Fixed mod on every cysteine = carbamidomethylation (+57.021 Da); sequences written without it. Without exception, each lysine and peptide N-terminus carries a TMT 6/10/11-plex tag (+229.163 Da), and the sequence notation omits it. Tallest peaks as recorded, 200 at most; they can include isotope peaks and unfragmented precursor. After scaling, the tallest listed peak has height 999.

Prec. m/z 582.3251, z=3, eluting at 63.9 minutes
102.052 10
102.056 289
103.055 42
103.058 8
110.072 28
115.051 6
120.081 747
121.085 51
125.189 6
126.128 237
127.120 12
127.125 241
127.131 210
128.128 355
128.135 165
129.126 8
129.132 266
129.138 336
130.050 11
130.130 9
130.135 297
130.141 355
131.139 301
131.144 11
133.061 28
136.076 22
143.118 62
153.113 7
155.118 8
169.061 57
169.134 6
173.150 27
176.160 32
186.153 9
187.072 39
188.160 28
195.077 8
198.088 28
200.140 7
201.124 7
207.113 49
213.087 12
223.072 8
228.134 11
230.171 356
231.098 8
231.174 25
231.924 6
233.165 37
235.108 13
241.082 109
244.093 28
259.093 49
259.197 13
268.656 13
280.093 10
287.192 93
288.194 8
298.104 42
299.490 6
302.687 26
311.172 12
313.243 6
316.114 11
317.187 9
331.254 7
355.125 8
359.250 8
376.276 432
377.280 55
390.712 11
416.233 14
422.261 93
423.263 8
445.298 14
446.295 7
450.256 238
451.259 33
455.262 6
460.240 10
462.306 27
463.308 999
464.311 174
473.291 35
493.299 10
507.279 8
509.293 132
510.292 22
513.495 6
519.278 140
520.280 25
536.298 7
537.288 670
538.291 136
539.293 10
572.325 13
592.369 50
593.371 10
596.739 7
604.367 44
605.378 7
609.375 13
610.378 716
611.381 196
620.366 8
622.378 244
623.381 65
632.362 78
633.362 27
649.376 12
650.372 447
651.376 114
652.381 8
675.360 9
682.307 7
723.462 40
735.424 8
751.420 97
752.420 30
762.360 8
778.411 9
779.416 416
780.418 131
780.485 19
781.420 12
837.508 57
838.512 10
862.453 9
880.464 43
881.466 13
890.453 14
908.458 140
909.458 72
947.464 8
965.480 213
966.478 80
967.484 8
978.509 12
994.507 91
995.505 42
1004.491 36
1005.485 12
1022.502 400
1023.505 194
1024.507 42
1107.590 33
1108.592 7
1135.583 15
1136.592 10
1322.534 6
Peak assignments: 376.276 = y1, 463.308 = y2, 610.378 = y3, 723.462 = y4, 780.485 = y5, 837.508 = y6, 287.192 = b1, 450.256 = b2, 537.288 = b3, 650.372 = b4, 779.416 = b5, 908.458 = b6, 965.480 = b7, 1022.502 = b8, 1135.583 = b9, 359.250 = y1-NH3, 445.298 = y2-H2O, 592.369 = y3-H2O, 519.278 = b3-H2O, 632.362 = b4-H2O, 890.453 = b6-H2O, 947.464 = b7-H2O, 1004.491 = b8-H2O, 259.197 = a1, 422.261 = a2, 509.293 = a3, 622.378 = a4, 751.420 = a5, 880.464 = a6, 994.507 = a8, 1107.590 = a9, 115.051 = int. GG, 169.061 = int. EG-H2O, 187.072 = int. EG, 201.124 = int. SI, 207.113 = int. FS-CO, 228.134 = int. GGL, 231.098 = int. EE-CO, 235.108 = int. FS, 241.082 = int. EE-H2O, 244.093 = int. EGG, 259.093 = int. EE, 298.104 = int. EEG-H2O, 316.114 = int. EEG, 102.056 = Imm-E, 120.081 = Imm-F, 136.076 = Imm-Y, 230.171 = whole tag, 126.128 = tag reporter, 127.120 = tag reporter, 127.125 = tag reporter, 127.131 = tag reporter, 128.128 = tag reporter, 128.135 = tag reporter, 129.126 = tag reporter, 129.132 = tag reporter, 129.138 = tag reporter, 130.130 = tag reporter, 130.135 = tag reporter, 130.141 = tag reporter, 131.139 = tag reporter, 131.144 = tag reporter, 103.058 = Imm-E M+1, 121.085 = Imm-F M+1, 231.174 = whole tag M+1, 288.194 = b1 M+1, 377.280 = y1 M+1, 423.263 = a2 M+1, 451.259 = b2 M+1, 464.311 = y2 M+1, 510.292 = a3 M+1, 520.280 = b3-H2O M+1, 538.291 = b3 M+1, 539.293 = b3 M+2, 593.371 = y3-H2O M+1, 611.381 = y3 M+1, 623.381 = a4 M+1, 633.362 = b4-H2O M+1, 651.376 = b4 M+1, 652.381 = b4 M+2, 752.420 = a5 M+1, 780.418 = b5 M+1, 781.420 = b5 M+2, 838.512 = y6 M+1, 881.466 = a6 M+1, 909.458 = b6 M+1, 966.478 = b7 M+1, 967.484 = b7 M+2, 995.505 = a8 M+1, 1023.505 = b8 M+1, 1024.507 = b8 M+2, 1108.592 = a9 M+1, 1136.592 = b9 M+1
Call: GYSIEEGGLFSK
Certainty: confident
Runners-up: none in contention
Error: +4.9 ppm
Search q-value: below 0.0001
Measured neutral mass: 1743.953 Da
Residues the ladder does not order: none

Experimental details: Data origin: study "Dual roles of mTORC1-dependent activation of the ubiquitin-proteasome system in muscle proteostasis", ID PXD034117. The sample derives from Mus musculus. Experimental condition: material: skeletal muscle. Proteins were subjected to digestion with trypsin. Spectra were acquired on Q Exactive HF.